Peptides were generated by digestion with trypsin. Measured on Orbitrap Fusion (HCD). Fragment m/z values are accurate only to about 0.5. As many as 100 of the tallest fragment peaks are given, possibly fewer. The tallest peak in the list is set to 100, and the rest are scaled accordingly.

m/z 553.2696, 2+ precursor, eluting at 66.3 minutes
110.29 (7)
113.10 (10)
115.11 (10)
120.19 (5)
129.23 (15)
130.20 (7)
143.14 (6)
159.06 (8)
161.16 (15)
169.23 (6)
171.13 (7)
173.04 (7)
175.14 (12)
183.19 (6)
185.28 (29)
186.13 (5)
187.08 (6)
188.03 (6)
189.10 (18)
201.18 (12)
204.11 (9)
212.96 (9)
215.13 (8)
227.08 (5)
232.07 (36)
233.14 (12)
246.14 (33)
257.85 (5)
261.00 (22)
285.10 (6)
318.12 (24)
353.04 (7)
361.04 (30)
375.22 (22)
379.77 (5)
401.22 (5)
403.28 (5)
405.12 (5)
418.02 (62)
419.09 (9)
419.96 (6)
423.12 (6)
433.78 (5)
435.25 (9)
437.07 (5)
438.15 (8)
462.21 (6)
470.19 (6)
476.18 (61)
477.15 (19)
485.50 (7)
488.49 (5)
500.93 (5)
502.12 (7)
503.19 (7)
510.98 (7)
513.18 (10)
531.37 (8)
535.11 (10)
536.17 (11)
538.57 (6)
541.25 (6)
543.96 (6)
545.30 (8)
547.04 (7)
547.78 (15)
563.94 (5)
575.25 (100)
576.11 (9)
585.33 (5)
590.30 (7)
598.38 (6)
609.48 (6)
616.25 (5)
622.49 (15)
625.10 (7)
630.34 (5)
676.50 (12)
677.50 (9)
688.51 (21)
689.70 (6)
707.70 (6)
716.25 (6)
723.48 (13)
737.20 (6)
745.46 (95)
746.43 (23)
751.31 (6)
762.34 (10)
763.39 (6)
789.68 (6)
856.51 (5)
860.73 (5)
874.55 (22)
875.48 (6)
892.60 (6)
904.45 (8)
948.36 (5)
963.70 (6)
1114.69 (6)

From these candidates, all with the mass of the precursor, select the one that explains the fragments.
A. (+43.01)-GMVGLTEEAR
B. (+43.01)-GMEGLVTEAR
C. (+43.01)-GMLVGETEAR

Option B. b and y ions with a match: 9 for A, 16 for B and 11 for C.

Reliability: high
Fragment matches: {"575.25": "y5", "745.46": "y7", "418.02": "b4", "476.18": "y4", "232.07": "b2", "246.14": "y2", "361.04": "b3", "746.43": "y7 M+1", "874.55": "y8", "375.22": "y3", "688.51": "y6", "477.15": "y4 M+1", "175.14": "y1", "513.18": "b5-H2O", "204.11": "a2", "576.11": "y5 M+1", "419.09": "b4 M+1", "531.37": "b5", "875.48": "y8 M+1", "689.70": "y6 M+1", "630.34": "b6", "856.51": "y8-H2O"}